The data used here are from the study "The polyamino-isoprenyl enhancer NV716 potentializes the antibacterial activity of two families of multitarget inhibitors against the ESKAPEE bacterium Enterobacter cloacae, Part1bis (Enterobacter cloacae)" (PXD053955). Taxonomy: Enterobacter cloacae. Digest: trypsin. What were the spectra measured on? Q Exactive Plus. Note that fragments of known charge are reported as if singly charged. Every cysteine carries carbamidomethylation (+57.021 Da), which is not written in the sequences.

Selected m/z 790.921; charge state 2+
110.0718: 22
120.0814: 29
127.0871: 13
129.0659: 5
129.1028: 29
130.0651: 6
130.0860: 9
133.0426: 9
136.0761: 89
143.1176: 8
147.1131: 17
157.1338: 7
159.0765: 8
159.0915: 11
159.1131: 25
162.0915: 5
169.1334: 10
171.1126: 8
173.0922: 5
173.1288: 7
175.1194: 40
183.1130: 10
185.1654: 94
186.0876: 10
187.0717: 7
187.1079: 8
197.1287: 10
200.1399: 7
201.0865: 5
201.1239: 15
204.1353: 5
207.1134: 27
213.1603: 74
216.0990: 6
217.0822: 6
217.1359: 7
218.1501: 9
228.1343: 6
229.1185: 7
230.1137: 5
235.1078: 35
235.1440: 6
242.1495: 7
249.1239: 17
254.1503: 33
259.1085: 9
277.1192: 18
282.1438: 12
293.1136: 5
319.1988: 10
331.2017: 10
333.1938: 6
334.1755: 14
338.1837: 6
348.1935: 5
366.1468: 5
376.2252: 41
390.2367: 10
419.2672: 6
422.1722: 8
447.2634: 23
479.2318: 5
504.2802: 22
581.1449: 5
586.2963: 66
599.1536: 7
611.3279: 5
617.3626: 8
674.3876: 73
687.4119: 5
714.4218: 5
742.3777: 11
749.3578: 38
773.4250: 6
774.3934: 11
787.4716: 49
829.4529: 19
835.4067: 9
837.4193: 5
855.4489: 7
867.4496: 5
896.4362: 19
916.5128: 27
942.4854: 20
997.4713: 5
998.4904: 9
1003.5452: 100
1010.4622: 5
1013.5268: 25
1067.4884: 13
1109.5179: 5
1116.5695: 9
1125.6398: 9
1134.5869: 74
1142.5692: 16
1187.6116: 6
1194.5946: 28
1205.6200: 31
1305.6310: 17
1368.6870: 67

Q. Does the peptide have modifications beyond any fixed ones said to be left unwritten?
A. No, nothing to report.

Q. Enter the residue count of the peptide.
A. Number of residues: 15.

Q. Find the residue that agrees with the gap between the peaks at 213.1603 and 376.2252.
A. Observed difference: 163.0649. Matching residue: tyrosine (Y). Residue mass: 163.0633.

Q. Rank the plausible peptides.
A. IVYAMSELGLNATAK
Posterior probability: 99%
Lower-ranked matches: n/a

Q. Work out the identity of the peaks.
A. y1 (147.1131); y2 (218.1501); y3 (319.1988); y4 (390.2367); y5 (504.2802); y6 (617.3626); y7 (674.3876); y8 (787.4716); y9 (916.5128); y10 (1003.5452); y11 (1134.5869); y12 (1205.6200); y13 (1368.6870); b2 (213.1603); b3 (376.2252); b4 (447.2634); y1-H2O (129.1028); y1-NH3 (130.0860); y2-H2O (200.1399); y2-NH3 (201.1239); y11-H2O (1116.5695); y12-H2O (1187.6116); a2 (185.1654); a4 (419.2672); int LG-CO (143.1176); int LG (171.1126); int AT (173.0922); int NA (186.0876); int YA-CO (207.1134); int SE (217.0822); int LN (228.1343); int YA (235.1078); int VYA (334.1755); int YAM (366.1468); Y immonium (136.0761)

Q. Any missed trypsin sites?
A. No missed sites.

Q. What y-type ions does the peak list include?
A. y1, y2, y3, y4, y5, y6, y7, y8, y9, y10, y11, y12 and y13.

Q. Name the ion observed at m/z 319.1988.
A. The signal at m/z 319.1988 corresponds to y3, namely the last 3 residues (TAK), charge 1+.

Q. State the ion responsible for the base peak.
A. That's y10 at m/z 1003.5452, in other words the last 10 residues (SELGLNATAK), charge 1+.